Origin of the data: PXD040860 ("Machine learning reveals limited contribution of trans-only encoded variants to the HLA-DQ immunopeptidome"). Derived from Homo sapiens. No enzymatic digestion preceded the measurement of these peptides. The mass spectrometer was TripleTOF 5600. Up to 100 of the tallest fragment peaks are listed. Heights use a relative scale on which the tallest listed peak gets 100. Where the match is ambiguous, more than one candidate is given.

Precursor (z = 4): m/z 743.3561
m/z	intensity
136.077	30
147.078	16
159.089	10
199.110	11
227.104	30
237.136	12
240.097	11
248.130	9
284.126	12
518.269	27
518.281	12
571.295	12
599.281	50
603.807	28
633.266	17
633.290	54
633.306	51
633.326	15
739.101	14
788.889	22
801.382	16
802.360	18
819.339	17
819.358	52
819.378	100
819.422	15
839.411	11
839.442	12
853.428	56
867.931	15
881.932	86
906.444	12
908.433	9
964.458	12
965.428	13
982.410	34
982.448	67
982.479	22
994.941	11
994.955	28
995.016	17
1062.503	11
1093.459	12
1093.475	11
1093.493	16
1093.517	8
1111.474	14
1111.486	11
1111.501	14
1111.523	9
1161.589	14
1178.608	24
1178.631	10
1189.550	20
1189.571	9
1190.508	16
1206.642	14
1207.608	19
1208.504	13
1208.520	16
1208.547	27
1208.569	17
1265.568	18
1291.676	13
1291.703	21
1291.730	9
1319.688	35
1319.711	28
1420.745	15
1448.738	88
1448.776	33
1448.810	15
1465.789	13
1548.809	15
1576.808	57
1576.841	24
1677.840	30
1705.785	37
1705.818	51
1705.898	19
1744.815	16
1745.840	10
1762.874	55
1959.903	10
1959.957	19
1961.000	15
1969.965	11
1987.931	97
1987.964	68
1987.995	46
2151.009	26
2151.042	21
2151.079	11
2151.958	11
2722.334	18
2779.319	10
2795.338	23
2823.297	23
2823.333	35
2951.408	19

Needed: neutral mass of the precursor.
It comes to 2969.395 Da, via (m/z − 1.00728) × 4.

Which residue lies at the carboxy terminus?
Glutamine (Q)

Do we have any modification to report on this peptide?
No, none to report.

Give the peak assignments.
- 147.08: y1+
- 248.13: y2+
- 518.27: y4+
- 633.29: y5+
- 819.38: y6+
- 982.45: y7+
- 1111.49: y8+
- 1208.52: y9+
- 1265.57: y10+
- 599.28: b5+
- 1206.64: b10+
- 603.81: b10++
- 1319.69: b11+
- 1448.74: b12+
- 1576.81: b13+
- 788.89: b13++
- 1705.82: b14+
- 853.43: b14++
- 1762.87: b15+
- 881.93: b15++
- 994.96: b17++
- 2151.96: b18+
- 908.43: b22+++
- 801.38: y6-H2O+
- 802.36: y6-NH3+
- 964.46: y7-H2O+
- 965.43: y7-NH3+
- 1093.48: y8-H2O+
- 1190.51: y9-H2O+
- 227.10: b4-NH3++
- 906.44: b8-NH3+
- 1189.57: b10-NH3+
- 1744.82: b15-H2O+
- 1745.84: b15-NH3+
- 1178.61: a10+
- 1291.70: a11+
- 1420.75: a12+
- 1548.81: a13+
- 1677.84: a14+
- 739.10: p-NH3++++
- 284.13: int. EGP
- 136.08: immonium Y
- 159.09: immonium W

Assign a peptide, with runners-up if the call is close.
SPREEPRAPWIEQEGPEYWDRNTQ - confident

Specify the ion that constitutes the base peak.
m/z 819.378 is y6+: the last 6 residues (WDRNTQ), charge 1+.